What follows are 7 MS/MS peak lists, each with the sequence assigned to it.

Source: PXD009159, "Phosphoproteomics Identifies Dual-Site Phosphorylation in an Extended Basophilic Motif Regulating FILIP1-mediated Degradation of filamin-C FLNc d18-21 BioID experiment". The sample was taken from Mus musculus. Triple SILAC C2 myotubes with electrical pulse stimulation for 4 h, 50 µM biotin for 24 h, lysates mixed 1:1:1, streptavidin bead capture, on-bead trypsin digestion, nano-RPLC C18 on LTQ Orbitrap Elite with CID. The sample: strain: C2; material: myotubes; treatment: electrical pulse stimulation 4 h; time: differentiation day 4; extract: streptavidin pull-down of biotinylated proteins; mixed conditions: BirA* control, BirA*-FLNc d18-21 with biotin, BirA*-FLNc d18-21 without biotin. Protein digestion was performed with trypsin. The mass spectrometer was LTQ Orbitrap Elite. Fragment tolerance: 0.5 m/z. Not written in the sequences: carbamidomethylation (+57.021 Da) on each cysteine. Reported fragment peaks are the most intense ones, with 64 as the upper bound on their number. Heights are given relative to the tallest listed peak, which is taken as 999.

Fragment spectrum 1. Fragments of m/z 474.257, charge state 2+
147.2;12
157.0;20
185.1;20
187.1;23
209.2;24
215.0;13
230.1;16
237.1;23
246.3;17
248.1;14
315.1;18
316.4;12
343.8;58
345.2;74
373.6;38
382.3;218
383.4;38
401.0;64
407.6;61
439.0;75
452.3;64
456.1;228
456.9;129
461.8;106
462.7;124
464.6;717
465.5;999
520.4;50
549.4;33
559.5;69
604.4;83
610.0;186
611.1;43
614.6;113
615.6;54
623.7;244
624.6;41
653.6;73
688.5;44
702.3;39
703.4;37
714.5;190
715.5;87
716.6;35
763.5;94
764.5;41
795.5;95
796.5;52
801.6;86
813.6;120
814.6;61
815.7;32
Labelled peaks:
y1: 147.2
b2: 185.1
y2: 246.3
y6^2: 382.3
parent-H2O^2: 465.5
y4: 520.4
b6: 702.3
y6: 763.5
y6 M+1: 764.5
b7: 801.6
ID: ALNEHHVK
Chance of being right: 0.98
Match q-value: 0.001; Protein's organism: Mus musculus; Observed mass: 946.499 Da

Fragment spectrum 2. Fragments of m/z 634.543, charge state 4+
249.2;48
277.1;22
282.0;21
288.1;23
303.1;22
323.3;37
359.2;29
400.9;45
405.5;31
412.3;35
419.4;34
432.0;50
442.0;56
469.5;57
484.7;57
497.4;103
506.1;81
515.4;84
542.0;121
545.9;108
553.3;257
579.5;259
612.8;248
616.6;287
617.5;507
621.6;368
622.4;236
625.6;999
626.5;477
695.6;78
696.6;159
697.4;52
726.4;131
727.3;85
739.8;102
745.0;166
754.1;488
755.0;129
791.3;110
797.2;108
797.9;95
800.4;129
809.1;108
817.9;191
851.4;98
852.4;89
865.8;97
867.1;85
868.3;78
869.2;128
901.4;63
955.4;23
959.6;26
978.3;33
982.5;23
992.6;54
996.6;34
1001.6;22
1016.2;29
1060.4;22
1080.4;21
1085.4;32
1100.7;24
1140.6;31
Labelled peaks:
b3: 359.2
b7^2: 400.9
y15^3: 545.9
y16^3: 579.5
y11^2: 617.5
y13^2: 696.6
y20^3: 726.4
y14-H2O^2: 745.0
y14^2: 754.1
b7: 800.4
y15^2: 817.9
b8: 901.4
ID: KTEPSAWTQDTGDTNANGKDWGR
Chance of being right: 0.90
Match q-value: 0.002; Protein's organism: Mus musculus; Observed mass: 2534.143 Da

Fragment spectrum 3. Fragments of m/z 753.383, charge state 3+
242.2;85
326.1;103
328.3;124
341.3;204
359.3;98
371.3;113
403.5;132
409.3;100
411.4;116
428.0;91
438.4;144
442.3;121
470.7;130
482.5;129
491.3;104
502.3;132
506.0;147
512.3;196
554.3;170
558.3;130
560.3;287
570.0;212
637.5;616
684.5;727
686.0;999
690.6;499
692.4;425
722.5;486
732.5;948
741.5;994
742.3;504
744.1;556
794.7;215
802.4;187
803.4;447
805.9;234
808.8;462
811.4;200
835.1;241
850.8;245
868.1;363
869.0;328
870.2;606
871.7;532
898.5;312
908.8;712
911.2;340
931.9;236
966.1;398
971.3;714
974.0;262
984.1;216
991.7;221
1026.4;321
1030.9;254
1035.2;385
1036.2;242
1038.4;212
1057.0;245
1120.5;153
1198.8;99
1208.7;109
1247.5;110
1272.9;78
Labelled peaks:
y2-H2O: 242.2
b3: 328.3
y3-H2O: 341.3
y3: 359.3
b11^2: 570.0
b6: 637.5
y15-H2O^2: 802.4
y7: 803.4
y15^2: 811.4
y16^2: 868.1
y18^2: 966.1
b20^2: 1057.0
y10: 1120.5
ID: AKQPVIGDQNSDSDEMLAVLK
Chance of being right: 0.90
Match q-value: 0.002; Protein's organism: Mus musculus; Observed mass: 2257.127 Da

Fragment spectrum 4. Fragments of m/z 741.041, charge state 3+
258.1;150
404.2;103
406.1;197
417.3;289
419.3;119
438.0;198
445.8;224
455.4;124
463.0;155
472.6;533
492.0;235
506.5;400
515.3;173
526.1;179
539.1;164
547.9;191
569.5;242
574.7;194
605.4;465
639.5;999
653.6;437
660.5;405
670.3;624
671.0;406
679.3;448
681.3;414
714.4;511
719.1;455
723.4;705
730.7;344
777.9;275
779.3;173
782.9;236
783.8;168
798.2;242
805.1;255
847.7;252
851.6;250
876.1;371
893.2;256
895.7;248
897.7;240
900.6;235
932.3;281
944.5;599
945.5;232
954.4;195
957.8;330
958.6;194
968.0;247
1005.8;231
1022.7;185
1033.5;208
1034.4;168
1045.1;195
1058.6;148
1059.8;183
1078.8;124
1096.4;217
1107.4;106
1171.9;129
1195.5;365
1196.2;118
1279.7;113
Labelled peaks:
b9^2: 526.1
y5: 605.4
b11^2: 639.5
b6-NH3: 670.3
y7: 847.7
y15^2: 876.1
y8: 944.5
y8 M+1: 945.5
y18^2 or b9-NH3: 1033.5
y9: 1058.6
ID: RKGEESESFLNPELLETSR
Chance of being right: 0.90
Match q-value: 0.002; Protein's organism: Mus musculus; Observed mass: 2220.101 Da

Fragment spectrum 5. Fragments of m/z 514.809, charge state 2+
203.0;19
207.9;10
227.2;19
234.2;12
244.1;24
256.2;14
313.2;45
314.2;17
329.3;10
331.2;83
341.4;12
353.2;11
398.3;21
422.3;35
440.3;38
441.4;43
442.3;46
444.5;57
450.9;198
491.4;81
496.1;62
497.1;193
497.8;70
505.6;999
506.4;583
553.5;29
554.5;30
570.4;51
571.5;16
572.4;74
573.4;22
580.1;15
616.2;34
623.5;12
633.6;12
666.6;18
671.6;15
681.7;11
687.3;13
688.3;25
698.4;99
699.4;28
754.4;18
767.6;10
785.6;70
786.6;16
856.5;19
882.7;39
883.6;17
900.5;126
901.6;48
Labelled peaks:
y2: 234.2
b2: 244.1
y3-H2O: 313.2
y3: 331.2
b4-NH3: 440.3
y4-H2O: 441.4
y8^2: 450.9
parent-H2O^2: 505.6
b5-NH3: 553.5
y5-H2O: 554.5
b5: 570.4
b5 M+1: 571.5
y5: 572.4
y5 M+1: 573.4
b6: 698.4
b6 M+1: 699.4
y7: 785.6
y7 M+1: 786.6
y8: 900.5
y8 M+1: 901.6
ID: KDNVLKPSK
Chance of being right: 0.99
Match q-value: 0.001; Protein's organism: Mus musculus; Observed mass: 1027.603 Da

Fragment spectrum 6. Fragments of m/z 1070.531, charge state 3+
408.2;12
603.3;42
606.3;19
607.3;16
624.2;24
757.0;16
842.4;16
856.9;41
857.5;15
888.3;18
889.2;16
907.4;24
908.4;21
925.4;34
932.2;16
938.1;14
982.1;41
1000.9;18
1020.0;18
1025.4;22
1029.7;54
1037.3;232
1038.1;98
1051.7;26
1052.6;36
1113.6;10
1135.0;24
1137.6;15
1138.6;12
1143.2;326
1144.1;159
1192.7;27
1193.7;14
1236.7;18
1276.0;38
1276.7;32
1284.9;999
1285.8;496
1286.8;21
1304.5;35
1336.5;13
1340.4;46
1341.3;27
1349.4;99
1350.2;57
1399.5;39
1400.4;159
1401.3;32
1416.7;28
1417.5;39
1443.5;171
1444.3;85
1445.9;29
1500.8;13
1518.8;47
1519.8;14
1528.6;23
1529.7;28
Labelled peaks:
y5: 603.3
y25^3: 856.9
b10-H2O: 907.4
b10: 925.4
y20^2: 1037.3
y31^3: 1051.7
y22^2: 1143.2
y23^2: 1192.7
y25^2: 1284.9
y26^2: 1349.4
y27^2: 1399.5
y28^2: 1443.5
y30^2: 1528.6
ID: GPGLSTEPSVPDAQVSTRPSQSAGNADVNSKR
Chance of being right: 0.90
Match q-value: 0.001; Protein's organism: Mus musculus; Observed mass: 3208.571 Da

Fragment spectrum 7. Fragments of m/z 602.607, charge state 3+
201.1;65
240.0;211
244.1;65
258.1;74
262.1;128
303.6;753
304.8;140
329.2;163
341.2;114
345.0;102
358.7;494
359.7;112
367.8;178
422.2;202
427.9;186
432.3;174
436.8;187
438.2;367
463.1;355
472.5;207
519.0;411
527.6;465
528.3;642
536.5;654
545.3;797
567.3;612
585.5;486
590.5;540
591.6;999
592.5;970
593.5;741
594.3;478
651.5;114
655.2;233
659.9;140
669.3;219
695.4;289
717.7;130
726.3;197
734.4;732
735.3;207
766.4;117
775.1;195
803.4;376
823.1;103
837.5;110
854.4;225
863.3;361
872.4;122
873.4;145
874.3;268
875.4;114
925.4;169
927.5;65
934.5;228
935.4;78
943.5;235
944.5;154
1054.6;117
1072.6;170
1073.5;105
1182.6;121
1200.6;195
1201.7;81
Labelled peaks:
y2-H2O: 244.1
b2: 258.1
y2: 262.1
y5^2: 303.6
b3-H2O: 341.2
y6^2: 367.8
y3: 422.2
b8-H2O^2: 427.9
y7^2: 432.3
b8^2: 436.8
b9^2: 472.5
b5: 545.3
y10^2: 567.3
y12^2: 659.9
b7-H2O: 726.3
y6: 734.4
y6 M+1: 735.3
y14^2: 775.1
b8-H2O: 854.4
y7: 863.3
b8: 872.4
y8: 934.5
y8 M+1: 935.4
b9: 943.5
b9 M+1: 944.5
b10-H2O: 1054.6
b10: 1072.6
b10 M+1: 1073.5
b11-H2O: 1182.6
b11: 1200.6
b11 M+1: 1201.7
ID: EKTEGQAQAEQPSCSR
Chance of being right: 0.99
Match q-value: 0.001; Protein's organism: Mus musculus; Observed mass: 1804.799 Da